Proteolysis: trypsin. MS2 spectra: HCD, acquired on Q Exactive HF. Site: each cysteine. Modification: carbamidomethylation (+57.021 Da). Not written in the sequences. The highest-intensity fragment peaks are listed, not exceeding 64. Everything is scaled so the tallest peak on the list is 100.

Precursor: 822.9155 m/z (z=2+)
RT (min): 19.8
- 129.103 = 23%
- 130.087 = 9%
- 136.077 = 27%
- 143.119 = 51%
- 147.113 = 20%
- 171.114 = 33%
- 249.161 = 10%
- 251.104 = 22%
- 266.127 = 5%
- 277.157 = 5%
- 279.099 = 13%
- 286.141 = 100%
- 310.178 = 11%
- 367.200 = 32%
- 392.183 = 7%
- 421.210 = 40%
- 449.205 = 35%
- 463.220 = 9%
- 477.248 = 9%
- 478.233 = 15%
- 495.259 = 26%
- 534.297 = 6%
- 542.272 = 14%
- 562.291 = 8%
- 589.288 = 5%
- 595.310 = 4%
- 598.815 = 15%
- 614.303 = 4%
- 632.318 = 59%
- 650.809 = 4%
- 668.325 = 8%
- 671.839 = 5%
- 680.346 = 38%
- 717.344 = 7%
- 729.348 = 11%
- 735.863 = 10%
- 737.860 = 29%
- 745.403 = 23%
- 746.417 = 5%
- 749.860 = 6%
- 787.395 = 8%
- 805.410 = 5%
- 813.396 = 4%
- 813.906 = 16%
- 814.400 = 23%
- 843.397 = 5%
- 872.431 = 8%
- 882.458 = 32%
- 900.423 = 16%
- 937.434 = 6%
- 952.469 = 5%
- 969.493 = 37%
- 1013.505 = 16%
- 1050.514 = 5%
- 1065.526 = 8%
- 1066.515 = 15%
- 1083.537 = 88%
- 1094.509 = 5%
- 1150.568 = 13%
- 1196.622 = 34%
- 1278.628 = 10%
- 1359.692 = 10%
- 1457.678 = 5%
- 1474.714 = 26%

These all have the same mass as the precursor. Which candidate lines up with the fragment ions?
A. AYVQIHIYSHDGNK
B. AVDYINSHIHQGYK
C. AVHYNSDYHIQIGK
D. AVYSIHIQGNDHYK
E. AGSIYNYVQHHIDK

B, namely AVDYINSHIHQGYK. How many b and y ions match? 3 for A, 27 for B, 6 for C, 12 for D and 3 for E.

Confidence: 99%
Labelled peaks: y1-H2O = 129.103, y1-NH3 = 130.087, immonium Y = 136.077, a2 = 143.119, y1 = 147.113, b2 = 171.114, internal YI-CO = 249.161, internal DY-CO = 251.104, internal HQ = 266.127, internal YI = 277.157, internal DY = 279.099, b3 = 286.141, y2 = 310.178, y3 = 367.200, internal DYI = 392.183, a4 = 421.210, b4 = 449.205, y4-H2O = 477.248, y4-NH3 = 478.233, y4 = 495.259, a5 = 534.297, y9++ = 542.272, b5 = 562.291, y10++ = 598.815, y5 = 632.318, b12++ = 668.325, y11-NH3++ = 671.839, y11++ = 680.346, y12-NH3++ = 729.348, y12++ = 737.860, y6 = 745.403, b13++ = 749.860, y13++ = 787.395, p-H2O++ = 813.906, p-NH3++ = 814.400, a8 = 872.431, y7 = 882.458, b8 = 900.423, y8-NH3 = 952.469, y8 = 969.493, b9 = 1013.505, y9-H2O = 1065.526, y9-NH3 = 1066.515, y9 = 1083.537, b10 = 1150.568, y10 = 1196.622, b11 = 1278.628, y11 = 1359.692, y12-NH3 = 1457.678, y12 = 1474.714